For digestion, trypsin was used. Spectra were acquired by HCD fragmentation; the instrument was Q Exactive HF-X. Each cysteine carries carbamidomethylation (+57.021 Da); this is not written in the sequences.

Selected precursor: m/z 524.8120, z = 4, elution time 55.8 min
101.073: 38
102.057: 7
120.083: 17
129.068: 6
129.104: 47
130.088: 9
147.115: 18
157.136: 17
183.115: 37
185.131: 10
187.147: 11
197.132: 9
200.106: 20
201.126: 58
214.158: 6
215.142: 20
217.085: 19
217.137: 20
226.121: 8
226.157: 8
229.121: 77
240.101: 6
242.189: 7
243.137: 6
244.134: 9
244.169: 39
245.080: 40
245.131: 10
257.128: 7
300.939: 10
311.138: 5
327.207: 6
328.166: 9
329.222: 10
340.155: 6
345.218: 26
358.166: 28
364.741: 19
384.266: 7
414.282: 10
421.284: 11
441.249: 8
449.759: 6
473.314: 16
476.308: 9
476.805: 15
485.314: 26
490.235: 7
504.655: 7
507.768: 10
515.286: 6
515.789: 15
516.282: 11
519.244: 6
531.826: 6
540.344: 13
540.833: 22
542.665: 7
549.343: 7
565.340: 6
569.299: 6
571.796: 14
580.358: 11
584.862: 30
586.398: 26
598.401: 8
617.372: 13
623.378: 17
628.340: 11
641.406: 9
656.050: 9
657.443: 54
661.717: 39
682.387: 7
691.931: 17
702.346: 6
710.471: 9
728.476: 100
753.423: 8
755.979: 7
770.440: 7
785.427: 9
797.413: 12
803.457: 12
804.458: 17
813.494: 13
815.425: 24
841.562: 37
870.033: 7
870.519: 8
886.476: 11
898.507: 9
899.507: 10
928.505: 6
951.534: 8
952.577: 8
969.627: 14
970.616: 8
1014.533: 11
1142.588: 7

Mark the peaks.
imm(Q) 101.073; imm(E) 102.057; y1-H2O 129.104; y1-NH3 130.088; y1 147.115; int(IA-CO) 157.136; int(IA) 185.131; int(TI-CO) 187.147; int(TI-H2O) 197.132; int(AQ) 200.106; a2 201.126; int(TI) 215.142; int(DE-CO) 217.085; y2-H2O 226.157; b2 229.121; int(LK) 242.189; int(EL) 243.137; int(DK) 244.134; y2 244.169; int(DE) 245.080; int(QQ) 257.128; y3-H2O 327.207; int(AQQ) 328.166; y6++ 329.222; b3-H2O 340.155; y3 345.218; b3 358.166; y7++ 364.741; int(AALK) 384.266; y8++ 421.284; int(IAQQ) 441.249; y4 473.314; y9-H2O++ 476.308; y9-NH3++ 476.805; y9++ 485.314; y10-H2O++ 540.344; y10-NH3++ 540.833; y15+++ 542.665; y10++ 549.343; y16+++ 580.358; y11++ 584.862; y5 586.398; y17+++ 623.378; b11++ 628.340; y12++ 641.406; y6 657.443; y18+++ 661.717; y13++ 691.931; y7-H2O 710.471; y7 728.476; y14++ 755.979; b7-H2O 797.413; b15-H2O++ 803.457; y15++ 813.494; b7 815.425; y8 841.562; y16++ 870.033; b8 928.505; y9 969.627

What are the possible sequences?
LDELDKTIAQQLAALKTPK, 99%

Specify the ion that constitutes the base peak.
The ion observed at m/z 728.476 is y7. It represents the last 7 residues (AALKTPK), charge 1+.

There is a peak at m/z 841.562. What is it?
m/z 841.562 is y8: the last 8 residues (LAALKTPK), charge 1+.

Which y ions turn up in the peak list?
y1, y2, y3, y4, y5, y6, y7, y8, y9, y10, y11, y12, y13, y14, y15, y16, y17 and y18.